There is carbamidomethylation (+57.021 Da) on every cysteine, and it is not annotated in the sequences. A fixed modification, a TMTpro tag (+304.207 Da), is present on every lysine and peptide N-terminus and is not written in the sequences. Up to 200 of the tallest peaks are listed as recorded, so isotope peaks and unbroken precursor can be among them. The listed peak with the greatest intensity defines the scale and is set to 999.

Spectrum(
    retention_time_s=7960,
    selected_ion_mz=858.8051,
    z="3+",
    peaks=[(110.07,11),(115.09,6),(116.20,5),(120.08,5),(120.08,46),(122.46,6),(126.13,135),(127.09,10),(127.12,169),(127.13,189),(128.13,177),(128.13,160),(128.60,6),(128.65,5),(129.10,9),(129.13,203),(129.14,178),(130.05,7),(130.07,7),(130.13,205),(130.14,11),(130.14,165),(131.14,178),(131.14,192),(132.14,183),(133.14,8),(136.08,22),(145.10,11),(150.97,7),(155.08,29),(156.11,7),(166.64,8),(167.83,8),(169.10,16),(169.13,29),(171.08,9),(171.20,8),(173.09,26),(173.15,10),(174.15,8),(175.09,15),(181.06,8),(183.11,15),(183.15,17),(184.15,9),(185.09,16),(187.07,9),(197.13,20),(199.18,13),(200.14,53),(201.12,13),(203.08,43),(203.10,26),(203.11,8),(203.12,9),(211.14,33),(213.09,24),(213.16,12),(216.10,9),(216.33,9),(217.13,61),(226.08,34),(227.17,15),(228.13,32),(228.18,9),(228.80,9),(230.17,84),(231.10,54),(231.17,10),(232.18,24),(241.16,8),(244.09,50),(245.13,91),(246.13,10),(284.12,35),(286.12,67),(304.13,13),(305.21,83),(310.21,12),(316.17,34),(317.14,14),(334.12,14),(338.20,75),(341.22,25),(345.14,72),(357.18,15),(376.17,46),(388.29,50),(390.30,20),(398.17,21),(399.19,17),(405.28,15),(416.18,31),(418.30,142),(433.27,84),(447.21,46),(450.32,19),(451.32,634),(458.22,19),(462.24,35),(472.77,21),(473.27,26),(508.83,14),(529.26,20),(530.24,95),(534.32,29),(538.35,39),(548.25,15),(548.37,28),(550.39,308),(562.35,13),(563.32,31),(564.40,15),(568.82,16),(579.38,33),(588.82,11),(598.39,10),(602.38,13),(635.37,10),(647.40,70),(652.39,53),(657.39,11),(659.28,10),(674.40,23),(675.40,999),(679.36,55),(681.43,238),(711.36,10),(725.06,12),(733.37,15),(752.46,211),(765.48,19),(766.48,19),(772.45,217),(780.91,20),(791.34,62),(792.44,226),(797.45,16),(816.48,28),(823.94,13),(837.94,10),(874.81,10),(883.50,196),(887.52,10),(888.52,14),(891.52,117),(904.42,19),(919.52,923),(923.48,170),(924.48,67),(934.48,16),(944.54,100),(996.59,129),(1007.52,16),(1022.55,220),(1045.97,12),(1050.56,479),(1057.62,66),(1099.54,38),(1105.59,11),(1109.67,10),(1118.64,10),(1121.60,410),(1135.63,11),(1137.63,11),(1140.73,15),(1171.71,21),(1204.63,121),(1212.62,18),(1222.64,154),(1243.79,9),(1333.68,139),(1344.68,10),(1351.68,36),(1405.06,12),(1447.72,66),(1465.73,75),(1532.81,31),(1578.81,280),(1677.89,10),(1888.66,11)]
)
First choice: QELPFMATENIIMAMVK (99%)
Modifications: only the fixed ones
Molecular formula: C103[13C]14H194N22[15N]4O31S3
Calculated monoisotopic mass: 2573.3917 Da
Matched intensity: 77%
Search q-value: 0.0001
Source protein: Adenylosuccinate lyase (Adsl, P54822)
Location: 375-391
Neutral mass: 2573.393 Da
Residues the ladder does not order: E2-L3
Annotation: 675.40 b3, 919.52 b5, 451.32 y1, 1050.56 b6, 1121.60 b7, 550.39 y2, 1578.81 b11, 681.43 y3, 772.45 b4, 752.46 y4, 130.13 tag reporter, 129.13 tag reporter, 883.50 y5, 131.14 tag reporter, 127.13 tag reporter, 132.14 tag reporter, 129.14 tag reporter, 131.14 tag reporter, 128.13 tag reporter, 127.12 tag reporter, 130.14 tag reporter, 128.13 tag reporter, 1222.64 b8, 1333.68 b9-H2O, 126.13 tag reporter, 996.59 y6, 1204.63 b8-H2O, 891.52 a5, 245.13 int PF, 433.27 b1, 305.21 intact tag, 1465.73 b10, 345.14 int TEN, 647.40 a3, 286.12 int MAT-H2O, 1447.72 b10-H2O, 217.13 int PF-CO, 231.10 int TE, 200.14 int NI-CO, 244.09 int EN, 120.08 Imm-F, 447.21 int PFMA, 376.17 int PFM, 203.08 int MA, 1351.68 b9, 316.17 int IMA, 226.08 int EN-H2O, 211.14 int LP, 228.13 int NI, 416.18 int ATEN, 534.32 a2, 155.08 int AT-H2O, 173.09 int AT, 203.10 int TE-CO, 341.22 y3(2+), 213.09 int TE-H2O, 458.22 int TENI, 183.15 int LP-CO, 175.09 int MA-CO, 405.28 a1, 357.18 int ENI, 227.17 int II, 548.25 int PFMAT, 334.12 int MAM, 304.13 int MAT, 199.18 int II-CO, 130.14 tag reporter, 657.39 b3-H2O, 145.10 int AT-CO, 1109.67 y7, 246.13 int PF iso1, 216.10 int EN-CO, 133.14 tag reporter

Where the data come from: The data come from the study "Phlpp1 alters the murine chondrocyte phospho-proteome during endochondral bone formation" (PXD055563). Sample organism: Mus musculus. The study asks whether the phosphatases Phlpp1 and Phlpp2 regulate endochondral ossification and how their loss changes chondrocyte signaling. Chondrocytes from wild type, Phlpp1-/-, Phlpp2-/- and Phlpp1/2 double knockout mice were profiled by TMTpro-multiplexed total and phospho-proteomics, alongside transcriptomics. Cell lysis in SDS/TEAB, S-trap trypsin digestion, TMTpro labelling, basic pH fractionation into 12 concatenated fractions; part analysed as total proteome, rest Fe-NTA phosphopeptide enriched; nanoLC C18 120 min gradient, Orbitrap Eclipse DDA. Sample conditions: material: chondrocytes; extract: total protein (unenriched); fraction: 04. Digested with trypsin.